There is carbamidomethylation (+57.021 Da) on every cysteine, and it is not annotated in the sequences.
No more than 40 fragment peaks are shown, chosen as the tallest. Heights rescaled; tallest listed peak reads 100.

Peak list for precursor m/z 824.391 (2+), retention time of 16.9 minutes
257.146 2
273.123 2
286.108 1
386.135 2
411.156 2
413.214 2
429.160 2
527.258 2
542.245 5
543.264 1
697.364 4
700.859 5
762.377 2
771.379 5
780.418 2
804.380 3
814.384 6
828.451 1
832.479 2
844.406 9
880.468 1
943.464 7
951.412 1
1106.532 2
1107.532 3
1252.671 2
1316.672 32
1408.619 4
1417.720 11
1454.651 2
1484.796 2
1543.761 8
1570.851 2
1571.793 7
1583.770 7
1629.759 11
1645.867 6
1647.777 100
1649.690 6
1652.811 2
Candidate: DDTPIYVM[Oxidation]GINHEK
ID confidence: high
Formula: C71H110N18O25S
Calculated mass: 1646.7610 Da
Explained intensity: 70%
Protein: Glyceraldehyde-3-phosphate dehydrogenase (PBANKA_1326400, A0A509AQ04)
Residues: 127-140
Precursor neutral mass: 1646.767 Da
Stretches of unproven order: G9-I10, H12-K14
Annotation: 413.21 [y3]; 527.26 [y4]; 697.36 [y6]; 844.41 [y7]; 943.46 [y8]; 1106.53 [y9]; 1316.67 [y11]; 1417.72 [y12]; 429.16 [b4]; 542.25 [b5]; 804.38 [b7]; 951.41 [b8]; 1252.67 [y11-CH4SO]; 700.86 [y12-NH3^2]; 411.16 [b4-H2O]; 1647.78 [parent]; 1107.53 [y9 M+1]

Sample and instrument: Digestion protease: trypsin. Analysis was carried out on timsTOF Pro.